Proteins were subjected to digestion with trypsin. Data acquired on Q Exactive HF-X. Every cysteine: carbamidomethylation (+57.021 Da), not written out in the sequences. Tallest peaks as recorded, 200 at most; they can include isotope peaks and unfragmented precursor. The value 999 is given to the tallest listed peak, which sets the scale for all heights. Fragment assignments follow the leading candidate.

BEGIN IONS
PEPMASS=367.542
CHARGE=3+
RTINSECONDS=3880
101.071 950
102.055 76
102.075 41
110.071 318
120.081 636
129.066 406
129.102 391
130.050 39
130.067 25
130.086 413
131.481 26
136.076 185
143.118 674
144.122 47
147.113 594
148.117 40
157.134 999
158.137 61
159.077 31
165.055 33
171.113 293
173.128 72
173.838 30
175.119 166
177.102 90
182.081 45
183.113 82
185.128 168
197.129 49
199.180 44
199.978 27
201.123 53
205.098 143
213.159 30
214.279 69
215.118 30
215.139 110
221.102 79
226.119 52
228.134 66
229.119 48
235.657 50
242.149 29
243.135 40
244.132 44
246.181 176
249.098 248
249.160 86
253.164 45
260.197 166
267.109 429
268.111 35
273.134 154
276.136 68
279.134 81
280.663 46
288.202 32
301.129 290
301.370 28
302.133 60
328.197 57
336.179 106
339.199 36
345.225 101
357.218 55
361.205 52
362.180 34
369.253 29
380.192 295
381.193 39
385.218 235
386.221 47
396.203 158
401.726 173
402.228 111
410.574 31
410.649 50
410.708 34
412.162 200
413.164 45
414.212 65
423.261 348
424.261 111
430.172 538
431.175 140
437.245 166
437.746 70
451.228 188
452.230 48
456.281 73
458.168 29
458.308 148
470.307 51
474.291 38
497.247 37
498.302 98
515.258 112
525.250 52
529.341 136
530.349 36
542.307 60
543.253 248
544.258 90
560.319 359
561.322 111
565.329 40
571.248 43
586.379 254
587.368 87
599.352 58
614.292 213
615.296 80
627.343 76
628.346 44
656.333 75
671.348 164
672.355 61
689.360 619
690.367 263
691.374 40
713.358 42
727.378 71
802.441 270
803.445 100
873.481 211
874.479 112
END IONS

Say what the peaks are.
[(147.113, "y1 +K"), (260.197, "y2 +L"), (423.261, "y3 +Y"), (560.319, "y4 +H"), (280.663, "y4++"), (689.360, "y5 +E"), (802.441, "y6 +I"), (401.726, "y6++"), (873.481, "y7 +A"), (437.245, "y7++"), (129.066, "b2 +GA"), (228.134, "b3 +V"), (129.102, "y1-H2O"), (130.086, "y1-NH3"), (542.307, "y4-H2O"), (671.348, "y5-H2O"), (336.179, "y5-H2O++"), (101.071, "a2"), (242.149, "internal-AVA"), (362.180, "internal-IEH-H2O"), (380.192, "internal-IEH"), (412.162, "internal-EHY-H2O"), (414.212, "internal-HYL"), (430.172, "internal-EHY"), (451.228, "internal-AIEH"), (543.253, "internal-IEHY"), (102.055, "immonium E"), (110.071, "immonium H"), (136.076, "immonium Y"), (102.075, "a2 iso1"), (148.117, "y1 iso1"), (381.193, "internal-IEH iso1"), (402.228, "y6++ iso1"), (413.164, "internal-EHY-H2O iso1"), (424.261, "y3 iso1"), (431.175, "internal-EHY iso1"), (437.746, "y7++ iso1"), (452.230, "internal-AIEH iso1"), (544.258, "internal-IEHY iso1"), (561.322, "y4 iso1"), (672.355, "y5-H2O iso1"), (690.367, "y5 iso1"), (691.374, "y5 iso2"), (803.445, "y6 iso1"), (874.479, "y7 iso1")]

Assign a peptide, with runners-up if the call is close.
GAVAIEHYLK
Confidence: secure
Runners-up: none found

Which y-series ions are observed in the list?
y1, y2, y3, y4, y5, y6 and y7.